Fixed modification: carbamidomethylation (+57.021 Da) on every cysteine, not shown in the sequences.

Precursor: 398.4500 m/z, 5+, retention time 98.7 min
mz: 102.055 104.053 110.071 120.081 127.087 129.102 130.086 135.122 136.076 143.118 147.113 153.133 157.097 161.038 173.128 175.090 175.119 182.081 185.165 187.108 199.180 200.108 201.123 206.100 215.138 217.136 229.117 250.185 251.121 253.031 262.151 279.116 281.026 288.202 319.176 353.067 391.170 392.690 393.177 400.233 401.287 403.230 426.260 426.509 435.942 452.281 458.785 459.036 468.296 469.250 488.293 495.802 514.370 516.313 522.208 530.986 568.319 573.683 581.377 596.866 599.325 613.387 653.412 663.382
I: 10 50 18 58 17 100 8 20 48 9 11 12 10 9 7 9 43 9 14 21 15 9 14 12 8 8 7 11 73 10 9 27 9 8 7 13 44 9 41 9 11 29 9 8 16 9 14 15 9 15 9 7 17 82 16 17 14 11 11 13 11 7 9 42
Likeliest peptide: (+43.01)-LIKDGLIIRKPVTVHSR
Confidence: almost certain
Elemental formula: C89H158N28O23
Error: +4.1 ppm
Bonds covered: 9 of 16
Organism: Homo sapiens
Measured neutral mass: 1987.214 Da
Fragment assignments: y1+ 175.119; y2+ 262.151; y3++ 200.108; y5+ 599.325; y10++ 596.866; y11++ 653.412; y11+++ 435.942; y14+++ 530.986; y15+++ 573.683; b1+ 157.097; a1+ 129.102; Imm-H 110.071

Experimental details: In terms of species, the sample is from Homo sapiens. Enzyme: trypsin. The data were collected using HCD fragmentation.